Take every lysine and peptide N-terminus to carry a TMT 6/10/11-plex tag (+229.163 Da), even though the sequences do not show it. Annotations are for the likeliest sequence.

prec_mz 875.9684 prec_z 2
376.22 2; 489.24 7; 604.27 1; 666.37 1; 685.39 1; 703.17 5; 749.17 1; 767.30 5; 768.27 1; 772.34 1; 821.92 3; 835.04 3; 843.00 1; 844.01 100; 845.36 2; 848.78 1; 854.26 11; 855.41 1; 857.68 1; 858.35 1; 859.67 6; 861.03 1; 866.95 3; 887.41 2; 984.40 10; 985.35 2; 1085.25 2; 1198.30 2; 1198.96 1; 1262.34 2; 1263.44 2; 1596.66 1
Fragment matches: 376.22: y_1 | 489.24: y_2 | 604.27: y_3 | 767.30: b_5 | 768.27: b_5 13C | 866.95: parent-H2O^2+ | 984.40: y_7 | 985.35: y_7 13C | 1262.34: b_10 | 1263.44: b_10 13C
Leading candidate: M(+15.99)TSTTPPGEDIK
Assignment confidence: 0.99
Not ruled out: -
Modifications: oxidation on M1
Elemental formula: C69[13C]8H129N15[15N]2O26S
Monoisotopic mass: 1749.9224 Da
Precursor mass error: -0.1 ppm
Matched intensity: 20%
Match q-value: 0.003
From protein: Dedicator of cytokinesis protein 5 (DOCK5, Q9H7D0)
Position in protein: 1408-1419
Species: Homo sapiens
Measured neutral mass: 1749.922 Da

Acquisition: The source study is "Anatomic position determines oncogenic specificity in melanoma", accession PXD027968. The sample derives from Homo sapiens. The proteins had been digested by trypsin. Measured on Orbitrap Fusion Lumos (CID). Fragment m/z values are accurate only to about 0.5.